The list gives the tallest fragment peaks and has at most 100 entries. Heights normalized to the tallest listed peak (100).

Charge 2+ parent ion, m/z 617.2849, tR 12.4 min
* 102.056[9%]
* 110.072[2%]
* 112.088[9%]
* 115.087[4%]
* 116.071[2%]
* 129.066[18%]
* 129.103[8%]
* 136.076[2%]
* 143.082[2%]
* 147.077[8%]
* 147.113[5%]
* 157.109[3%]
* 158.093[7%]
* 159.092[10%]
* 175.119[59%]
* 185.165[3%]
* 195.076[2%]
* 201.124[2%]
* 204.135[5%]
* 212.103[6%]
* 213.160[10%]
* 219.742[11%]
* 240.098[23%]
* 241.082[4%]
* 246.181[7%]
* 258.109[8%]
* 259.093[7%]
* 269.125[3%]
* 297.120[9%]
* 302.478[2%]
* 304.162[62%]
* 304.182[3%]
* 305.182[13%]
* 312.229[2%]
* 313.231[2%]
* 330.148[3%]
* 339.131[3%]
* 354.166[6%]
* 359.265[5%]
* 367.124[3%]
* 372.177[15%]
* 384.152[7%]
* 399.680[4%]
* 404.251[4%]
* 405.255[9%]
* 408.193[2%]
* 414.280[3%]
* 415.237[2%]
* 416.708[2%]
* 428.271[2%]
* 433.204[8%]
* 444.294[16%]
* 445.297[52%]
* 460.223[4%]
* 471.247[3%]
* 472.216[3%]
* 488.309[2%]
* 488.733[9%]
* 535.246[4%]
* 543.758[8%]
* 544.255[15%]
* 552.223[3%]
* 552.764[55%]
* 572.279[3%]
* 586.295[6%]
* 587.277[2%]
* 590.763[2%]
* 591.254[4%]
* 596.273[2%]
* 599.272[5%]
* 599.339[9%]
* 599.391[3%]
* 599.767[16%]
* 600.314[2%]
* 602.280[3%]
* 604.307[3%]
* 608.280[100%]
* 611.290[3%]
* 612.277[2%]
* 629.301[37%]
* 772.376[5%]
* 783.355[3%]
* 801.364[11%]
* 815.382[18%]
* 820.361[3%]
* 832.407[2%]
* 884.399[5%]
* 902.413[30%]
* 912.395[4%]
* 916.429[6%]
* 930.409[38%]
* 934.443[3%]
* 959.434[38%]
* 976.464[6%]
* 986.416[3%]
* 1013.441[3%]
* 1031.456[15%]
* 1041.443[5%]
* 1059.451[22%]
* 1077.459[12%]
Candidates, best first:
1. EQGSWGREER - 0.99
Mods: none
Bonds covered: 7 of 9
From protein: Galectin-7 (LGALS7, P47929)
Location: 66-75
Protein's organism: Homo sapiens
Neutral mass: 1232.555 Da
Residues the ladder does not order: W5-R7
Assignments: {"y1": 175.119, "y2": 304.162, "y3": 433.204, "y6": 832.407, "y6++": 416.708, "y7++": 460.223, "y8": 976.464, "y8++": 488.733, "y9++": 552.764, "b2": 258.109, "b7": 801.364, "b8": 930.409, "b9": 1059.451, "y1-H2O": 157.109, "y1-NH3": 158.093, "y4-NH3": 572.279, "y5-NH3": 629.301, "y6-NH3": 815.382, "y6-NH3++": 408.193, "y7-NH3": 902.413, "y8-NH3": 959.434, "y9-H2O++": 543.758, "y9-NH3++": 544.255, "b2-H2O": 240.098, "b2-NH3": 241.082, "b3-H2O": 297.120, "b4-H2O": 384.152, "b7-H2O": 783.355, "b8-H2O": 912.395, "b9-H2O": 1041.443, "a1": 102.056, "a9": 1031.456, "precursor-H2O++": 608.280, "internal EE": 259.093, "internal GREE": 472.216, "imm R-NH3": 112.088, "imm W": 159.092}

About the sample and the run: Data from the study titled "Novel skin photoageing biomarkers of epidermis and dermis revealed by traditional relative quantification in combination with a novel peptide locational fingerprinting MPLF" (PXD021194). Sampled organism(s): Homo sapiens. Digested with trypsin. Acquisition instrument: Q Exactive.